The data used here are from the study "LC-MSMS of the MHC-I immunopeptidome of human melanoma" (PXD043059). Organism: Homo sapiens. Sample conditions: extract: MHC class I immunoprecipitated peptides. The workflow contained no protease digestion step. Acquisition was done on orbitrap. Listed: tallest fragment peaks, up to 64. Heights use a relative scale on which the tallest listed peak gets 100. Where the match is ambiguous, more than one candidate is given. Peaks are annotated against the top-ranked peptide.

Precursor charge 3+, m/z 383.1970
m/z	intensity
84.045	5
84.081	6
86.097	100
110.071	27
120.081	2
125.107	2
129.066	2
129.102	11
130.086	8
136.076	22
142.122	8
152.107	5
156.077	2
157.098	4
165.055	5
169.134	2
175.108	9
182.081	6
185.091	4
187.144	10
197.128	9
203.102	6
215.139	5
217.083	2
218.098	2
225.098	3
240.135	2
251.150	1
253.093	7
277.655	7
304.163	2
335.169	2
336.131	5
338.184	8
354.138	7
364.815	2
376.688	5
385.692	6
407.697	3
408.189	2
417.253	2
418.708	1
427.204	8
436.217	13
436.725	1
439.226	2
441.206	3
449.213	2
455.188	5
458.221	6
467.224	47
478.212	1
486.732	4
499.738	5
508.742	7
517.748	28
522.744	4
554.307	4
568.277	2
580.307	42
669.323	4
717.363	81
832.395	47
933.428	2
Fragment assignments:
y1 +Y 182.08
y2 +R 338.18
y3 +E 467.22
y4 +I 580.31
y5 +H 717.36
y6 +D 832.40
y7 +T 933.43
y8^2 +T 517.75
b2 +LT 215.14
b5 +TDH 568.28
y3-H2O 449.21
y6-H2O^2 407.70
y6-NH3^2 408.19
y7-H2O^2 458.22
y8-H2O^2 508.74
b2-H2O 197.13
a2 187.14
int(TT-CO) 175.11
int(TT-H2O) 185.09
int(TT) 203.10
int(TD) 217.08
int(DH-CO) 225.10
int(HI) 251.15
int(DH) 253.09
int(TDH-H2O) 336.13
int(TDH) 354.14
int(TTDH) 455.19
Imm-E-H2O 84.05
Imm-L/I 86.10
Imm-H 110.07
Imm-Y 136.08
Candidates, best first:
* LTTDHIERY (confidence 0.99)
Error: +1.9 ppm
Bond coverage: 8 of 8
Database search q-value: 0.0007